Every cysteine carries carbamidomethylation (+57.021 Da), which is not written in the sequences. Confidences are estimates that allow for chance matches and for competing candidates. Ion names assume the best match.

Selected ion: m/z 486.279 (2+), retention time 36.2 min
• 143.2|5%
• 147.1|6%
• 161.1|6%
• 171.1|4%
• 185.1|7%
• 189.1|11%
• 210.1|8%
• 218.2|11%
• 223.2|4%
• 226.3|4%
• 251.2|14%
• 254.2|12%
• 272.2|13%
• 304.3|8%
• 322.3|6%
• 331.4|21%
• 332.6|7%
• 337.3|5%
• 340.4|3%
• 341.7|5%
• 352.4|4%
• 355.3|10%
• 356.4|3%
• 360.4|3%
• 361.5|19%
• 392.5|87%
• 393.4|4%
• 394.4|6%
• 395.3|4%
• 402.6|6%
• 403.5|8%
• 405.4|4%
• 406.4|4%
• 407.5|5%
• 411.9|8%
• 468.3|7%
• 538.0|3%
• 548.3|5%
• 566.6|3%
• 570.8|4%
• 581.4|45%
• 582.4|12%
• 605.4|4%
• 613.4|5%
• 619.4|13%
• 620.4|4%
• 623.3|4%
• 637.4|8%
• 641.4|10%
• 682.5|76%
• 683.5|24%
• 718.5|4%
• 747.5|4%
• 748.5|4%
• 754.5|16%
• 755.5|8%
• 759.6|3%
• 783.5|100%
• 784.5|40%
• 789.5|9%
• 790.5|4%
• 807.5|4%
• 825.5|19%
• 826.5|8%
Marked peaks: 147.1 y1; 161.1 a2; 171.1 b2-H2O; 189.1 b2; 218.2 y2; 272.2 b3-H2O; 331.4 y3; 392.5 y7^2; 468.3 y4; 581.4 y5; 582.4 y5 isotope; 623.3 b6-H2O; 641.4 b6; 682.5 y6; 683.5 y6 isotope; 754.5 b7; 755.5 b7 isotope; 783.5 y7; 784.5 y7 isotope; 807.5 b8-H2O; 825.5 b8; 826.5 b8 isotope
Best match: STTTLHLAK (0.99)
PTMs: none
Elemental formula: C42H74N12O14
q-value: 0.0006
Measured neutral mass: 970.543 Da
Order taken from the database: S1-T2

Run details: Sample conditions: organism: Bdellovibrio bacteriovorus; material: cells; extract: sucrose gradient top fraction (soluble cytosolic proteins); method: LTQ Orbitrap Velos, CID, 120 min stepped gradient. Enzyme: trypsin. Fragmentation mode: CID. The fragment scans are low resolution (about ±0.5 m/z).